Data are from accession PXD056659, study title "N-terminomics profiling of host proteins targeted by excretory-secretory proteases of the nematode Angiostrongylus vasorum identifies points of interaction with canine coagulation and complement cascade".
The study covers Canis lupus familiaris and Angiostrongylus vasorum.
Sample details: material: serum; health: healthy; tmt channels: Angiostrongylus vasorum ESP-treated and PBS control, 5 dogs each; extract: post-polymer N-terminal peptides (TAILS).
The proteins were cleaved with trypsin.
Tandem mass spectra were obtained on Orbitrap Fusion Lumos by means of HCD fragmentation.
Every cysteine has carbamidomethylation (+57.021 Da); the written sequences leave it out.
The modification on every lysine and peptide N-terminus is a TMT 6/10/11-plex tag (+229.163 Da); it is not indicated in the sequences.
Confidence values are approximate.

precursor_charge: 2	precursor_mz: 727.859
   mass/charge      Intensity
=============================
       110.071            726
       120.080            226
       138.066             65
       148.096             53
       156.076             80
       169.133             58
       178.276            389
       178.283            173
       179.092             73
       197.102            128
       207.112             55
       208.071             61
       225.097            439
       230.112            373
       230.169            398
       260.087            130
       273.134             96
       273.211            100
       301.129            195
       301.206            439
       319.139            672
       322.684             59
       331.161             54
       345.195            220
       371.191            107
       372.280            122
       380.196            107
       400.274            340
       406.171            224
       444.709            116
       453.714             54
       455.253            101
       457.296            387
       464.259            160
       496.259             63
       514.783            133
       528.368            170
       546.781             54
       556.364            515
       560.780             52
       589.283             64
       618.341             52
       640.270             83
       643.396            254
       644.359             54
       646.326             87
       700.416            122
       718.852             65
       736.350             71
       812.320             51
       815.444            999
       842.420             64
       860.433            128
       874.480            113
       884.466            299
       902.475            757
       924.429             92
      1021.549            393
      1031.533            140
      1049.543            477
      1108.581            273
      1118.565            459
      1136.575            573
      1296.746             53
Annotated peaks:
319.139  y2
406.171  y3
640.270  y5
812.320  y7
301.206  b1
400.274  b2
457.296  b3
556.364  b4
643.396  b5
700.416  b6
815.444  b7
902.475  b8
1049.543  b9
1136.575  b10
301.129  y2-H2O
884.466  b8-H2O
1031.533  b9-H2O
1118.565  b10-H2O
273.211  a1
372.280  a2
528.368  a4
874.480  a8
1021.549  a9
1108.581  a10
718.852  precursor-H2O++
197.102  internal SH-CO
225.097  internal SH
260.087  internal SGD
110.071  imm(H)
120.080  imm(F)
230.169  intact tag
Candidate: AVGVSGDSFSHY - 99%
Formula: C62[13C]4H96N15[15N]O21
Calculated monoisotopic mass: 1453.7040 Da
Bond coverage: 10 of 11
Neutral mass: 1453.703 Da
Specificity: one end was not made by the enzyme
Stretches of unproven order: H11-Y12